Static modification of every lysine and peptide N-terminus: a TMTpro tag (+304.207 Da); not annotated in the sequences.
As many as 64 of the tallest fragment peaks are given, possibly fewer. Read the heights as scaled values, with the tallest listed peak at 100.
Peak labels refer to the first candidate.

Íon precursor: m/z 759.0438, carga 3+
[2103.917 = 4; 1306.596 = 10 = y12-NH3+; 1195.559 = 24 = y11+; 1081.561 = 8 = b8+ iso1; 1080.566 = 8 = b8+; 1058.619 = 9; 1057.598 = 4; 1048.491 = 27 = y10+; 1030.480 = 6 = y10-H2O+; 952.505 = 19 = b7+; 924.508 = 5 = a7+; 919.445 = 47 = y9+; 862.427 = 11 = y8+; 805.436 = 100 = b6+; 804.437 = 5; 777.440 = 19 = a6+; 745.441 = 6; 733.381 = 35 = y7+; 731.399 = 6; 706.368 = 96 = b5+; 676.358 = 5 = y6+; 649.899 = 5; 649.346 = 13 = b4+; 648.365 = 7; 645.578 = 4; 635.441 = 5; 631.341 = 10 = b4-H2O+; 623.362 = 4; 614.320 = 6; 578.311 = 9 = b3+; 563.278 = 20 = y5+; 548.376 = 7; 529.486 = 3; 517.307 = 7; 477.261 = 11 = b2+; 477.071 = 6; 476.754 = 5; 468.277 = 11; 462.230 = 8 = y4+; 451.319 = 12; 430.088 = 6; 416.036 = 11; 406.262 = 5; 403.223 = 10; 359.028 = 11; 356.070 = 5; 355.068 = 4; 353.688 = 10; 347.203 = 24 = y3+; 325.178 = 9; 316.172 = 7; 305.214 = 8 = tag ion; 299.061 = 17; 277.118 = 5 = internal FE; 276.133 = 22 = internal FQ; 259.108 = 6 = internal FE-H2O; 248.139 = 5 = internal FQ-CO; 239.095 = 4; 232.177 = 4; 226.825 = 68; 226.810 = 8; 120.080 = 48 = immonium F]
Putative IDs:
1) GDTAGVFQFEGEGITDATR: 99%
Modified residues: only the fixed ones
Formula: C92[13C]7H152N24[15N]2O35
Monoisotopic mass: 2274.1089 Da
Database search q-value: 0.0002
Protein's organism: Bdellovibrio bacteriovorus
Stretches of unproven order: G1-D2, A17-R19

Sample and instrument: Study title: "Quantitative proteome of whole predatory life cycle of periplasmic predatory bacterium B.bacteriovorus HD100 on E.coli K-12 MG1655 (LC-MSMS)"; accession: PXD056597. The sample was sourced from Bdellovibrio bacteriovorus HD100. Recorded for this sample: strain: HD100 and K-12 MG1655; material: cell pellet; genotype: wild type; medium: Ca/HEPES buffer. The peptides come from proteins digested with trypsin. What were the spectra measured on? Orbitrap Fusion Lumos.